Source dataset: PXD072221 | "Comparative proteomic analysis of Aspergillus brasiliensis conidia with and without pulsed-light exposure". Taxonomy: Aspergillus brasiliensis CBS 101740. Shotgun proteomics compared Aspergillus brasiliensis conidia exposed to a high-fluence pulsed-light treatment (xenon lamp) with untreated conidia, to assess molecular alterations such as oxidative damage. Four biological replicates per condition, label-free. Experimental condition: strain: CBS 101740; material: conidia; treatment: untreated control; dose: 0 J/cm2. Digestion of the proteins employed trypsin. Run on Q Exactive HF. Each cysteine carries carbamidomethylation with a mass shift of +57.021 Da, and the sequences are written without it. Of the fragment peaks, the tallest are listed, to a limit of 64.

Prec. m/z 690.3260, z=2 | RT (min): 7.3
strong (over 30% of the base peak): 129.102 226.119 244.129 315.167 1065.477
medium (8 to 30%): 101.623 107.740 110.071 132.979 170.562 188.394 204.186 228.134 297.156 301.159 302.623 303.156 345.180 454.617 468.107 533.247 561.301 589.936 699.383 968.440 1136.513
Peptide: DKAPYEDAQQSK (0.90)
Mass error: +0.7 ppm | Cleavages seen: 4 of 11 | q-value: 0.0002 | Taxon: Aspergillus brasiliensis | Observed mass: 1378.637 Da | Stretches of unproven order: D1-K2, Y5-D7, A8-K12
Fragment ions:
129.102	y1-18
226.119	b2-18
244.129	b2
297.156	b3-18
315.167	b3
345.180	y3-17
533.247	y9^2+
561.301	y5
968.440	y8
1065.477	y9
1136.513	y10